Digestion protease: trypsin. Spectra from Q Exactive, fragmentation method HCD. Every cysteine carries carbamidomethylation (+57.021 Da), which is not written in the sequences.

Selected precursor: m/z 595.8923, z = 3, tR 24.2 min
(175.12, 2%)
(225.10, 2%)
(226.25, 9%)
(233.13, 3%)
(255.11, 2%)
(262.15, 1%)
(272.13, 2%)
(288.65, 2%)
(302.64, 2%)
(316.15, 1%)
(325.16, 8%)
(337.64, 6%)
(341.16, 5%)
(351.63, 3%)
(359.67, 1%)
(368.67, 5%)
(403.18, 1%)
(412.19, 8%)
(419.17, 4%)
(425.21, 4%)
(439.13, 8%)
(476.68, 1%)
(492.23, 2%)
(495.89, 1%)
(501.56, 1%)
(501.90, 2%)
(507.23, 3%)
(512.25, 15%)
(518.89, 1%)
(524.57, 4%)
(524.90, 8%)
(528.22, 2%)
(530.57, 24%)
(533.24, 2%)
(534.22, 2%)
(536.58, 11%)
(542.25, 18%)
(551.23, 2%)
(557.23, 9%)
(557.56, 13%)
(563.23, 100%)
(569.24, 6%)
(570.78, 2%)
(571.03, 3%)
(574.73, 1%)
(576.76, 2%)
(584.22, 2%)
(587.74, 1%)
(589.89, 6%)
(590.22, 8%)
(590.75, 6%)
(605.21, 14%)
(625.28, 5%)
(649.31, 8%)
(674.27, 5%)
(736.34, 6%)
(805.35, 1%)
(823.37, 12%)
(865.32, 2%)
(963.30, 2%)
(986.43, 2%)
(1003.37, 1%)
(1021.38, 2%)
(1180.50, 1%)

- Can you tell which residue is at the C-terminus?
  Arginine, written R.

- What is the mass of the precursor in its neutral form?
  The expression (m/z − 1.00728) × 3 evaluates to 1784.655 Da.

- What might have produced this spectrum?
  DRS[Phospho]PS[Phospho]PYSSHSYSR
Conf.: 0.99

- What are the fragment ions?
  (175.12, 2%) y1
(225.10, 2%) int SH
(226.25, 9%) ?
(233.13, 3%) ?
(255.11, 2%) b2-NH3
(262.15, 1%) y2
(272.13, 2%) b2
(288.65, 2%) ?
(302.64, 2%) ?
(316.15, 1%) y5-H2O 2+
(325.16, 8%) y5 2+
(337.64, 6%) ?
(341.16, 5%) b3-H3PO4
(351.63, 3%) b6-H3PO4 2+
(359.67, 1%) y6-H2O 2+
(368.67, 5%) y6 2+
(403.18, 1%) y7-H2O 2+
(412.19, 8%) y7 2+
(419.17, 4%) ?
(425.21, 4%) y3
(439.13, 8%) b3
(476.68, 1%) b8-H3PO4 2+
(492.23, 2%) ?
(495.89, 1%) ?
(501.56, 1%) ?
(501.90, 2%) ?
(507.23, 3%) ?
(512.25, 15%) y4
(518.89, 1%) ?
(524.57, 4%) ?
(524.90, 8%) ?
(528.22, 2%) ?
(530.57, 24%) ?
(533.24, 2%) y9-H2O 2+
(534.22, 2%) ?
(536.58, 11%) ?
(542.25, 18%) y9 2+
(551.23, 2%) ?
(557.23, 9%) ?
(557.56, 13%) ?
(563.23, 100%) prec-H3PO4 3+
(569.24, 6%) ?
(570.78, 2%) ?
(571.03, 3%) ?
(574.73, 1%) ?
(576.76, 2%) y10-H3PO4 2+
(584.22, 2%) ?
(587.74, 1%) ?
(589.89, 6%) prec-H2O 3+
(590.22, 8%) prec-NH3 3+
(590.75, 6%) ?
(605.21, 14%) b5-H3PO4
(625.28, 5%) y11-H3PO4 2+
(649.31, 8%) y5
(674.27, 5%) y11 2+
(736.34, 6%) y6
(805.35, 1%) y7-H2O
(823.37, 12%) y7
(865.32, 2%) b7-H3PO4
(963.30, 2%) b7
(986.43, 2%) y8
(1003.37, 1%) ?
(1021.38, 2%) ?
(1180.50, 1%) ?